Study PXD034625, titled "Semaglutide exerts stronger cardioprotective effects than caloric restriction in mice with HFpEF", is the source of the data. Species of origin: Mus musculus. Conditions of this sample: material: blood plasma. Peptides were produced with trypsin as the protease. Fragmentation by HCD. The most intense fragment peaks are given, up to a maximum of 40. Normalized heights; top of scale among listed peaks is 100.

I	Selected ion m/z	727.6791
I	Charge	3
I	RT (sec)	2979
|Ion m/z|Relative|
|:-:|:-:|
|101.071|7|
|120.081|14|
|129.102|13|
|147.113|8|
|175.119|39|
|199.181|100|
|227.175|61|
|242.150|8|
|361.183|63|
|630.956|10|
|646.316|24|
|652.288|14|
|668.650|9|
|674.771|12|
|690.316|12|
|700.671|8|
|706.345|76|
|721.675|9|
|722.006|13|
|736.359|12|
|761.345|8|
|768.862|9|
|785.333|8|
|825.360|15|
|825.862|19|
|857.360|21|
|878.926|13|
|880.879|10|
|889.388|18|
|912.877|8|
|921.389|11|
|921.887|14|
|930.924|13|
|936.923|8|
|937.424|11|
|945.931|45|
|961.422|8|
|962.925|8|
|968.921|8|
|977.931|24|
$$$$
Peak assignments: y1 +R 175.12 | y3 +GE 361.18 | y6 +AVD 646.32 | y7 +D 761.35 | y14++ 785.33 | y16++ +GS 857.36 | y17++ +Q 921.39 | y18++ +L 977.93 | y18+++ 652.29 | b2 +II 227.18 | y16-CH4SO++ 825.36 | y17-CH4SO++ 889.39 | y17-NH3++ 912.88 | y18-CH4SO++ 945.93 | y18-H2O++ 968.92 | a2 199.18 | p-CH4SO+++ 706.35 | p-H2O+++ 721.68 | p-NH3+++ 722.01 | int(LQ) 242.15 | imm. Q 101.07 | y16-CH4SO++ 13C 825.86 | y17++ 13C 921.89
Sequences that fit:
1. IILQGSPVVQM(+15.99)AEDAVDGER with a potassium ion in place of a proton (+37.956 Da) (unlocalised) | 40%
2. none of these | 60%
Observed mass: 2180.015 Da